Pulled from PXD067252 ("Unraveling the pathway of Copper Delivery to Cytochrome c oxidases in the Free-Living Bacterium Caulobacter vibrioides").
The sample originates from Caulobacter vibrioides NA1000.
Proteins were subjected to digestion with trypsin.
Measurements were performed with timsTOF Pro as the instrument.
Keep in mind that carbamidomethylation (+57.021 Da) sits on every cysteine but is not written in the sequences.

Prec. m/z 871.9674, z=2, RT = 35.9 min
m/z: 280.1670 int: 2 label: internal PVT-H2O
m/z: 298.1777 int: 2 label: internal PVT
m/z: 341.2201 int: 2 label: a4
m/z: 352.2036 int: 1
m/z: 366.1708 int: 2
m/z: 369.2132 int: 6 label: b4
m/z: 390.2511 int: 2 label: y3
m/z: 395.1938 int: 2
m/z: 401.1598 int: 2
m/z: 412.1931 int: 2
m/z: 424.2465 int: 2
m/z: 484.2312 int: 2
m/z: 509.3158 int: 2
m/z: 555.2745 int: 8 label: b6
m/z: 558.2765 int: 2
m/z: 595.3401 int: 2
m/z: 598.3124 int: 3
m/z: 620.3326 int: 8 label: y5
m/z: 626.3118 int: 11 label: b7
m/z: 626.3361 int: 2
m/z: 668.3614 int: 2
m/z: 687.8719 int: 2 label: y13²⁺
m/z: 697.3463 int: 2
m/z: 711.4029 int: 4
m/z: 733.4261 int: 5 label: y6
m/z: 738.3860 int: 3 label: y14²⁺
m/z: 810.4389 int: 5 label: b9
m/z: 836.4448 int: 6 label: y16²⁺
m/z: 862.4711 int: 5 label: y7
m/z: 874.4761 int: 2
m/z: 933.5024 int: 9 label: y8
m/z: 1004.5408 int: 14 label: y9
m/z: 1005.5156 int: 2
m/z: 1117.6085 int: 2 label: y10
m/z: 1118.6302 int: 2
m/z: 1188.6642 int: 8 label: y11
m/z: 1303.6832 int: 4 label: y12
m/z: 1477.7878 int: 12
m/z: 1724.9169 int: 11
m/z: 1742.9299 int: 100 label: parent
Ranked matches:
* APVTADAIAAELETSKR	confident, 99%
Modifications: none
Matched intensity: 78%
Source protein: DeoR-family transcriptional regulator (CCNA_02397, A0A0H3CAJ7)
Protein positions: 19-35
Taxon: Caulobacter vibrioides
Order not shown by the fragments: P2-V3, E13-T14, S15-R17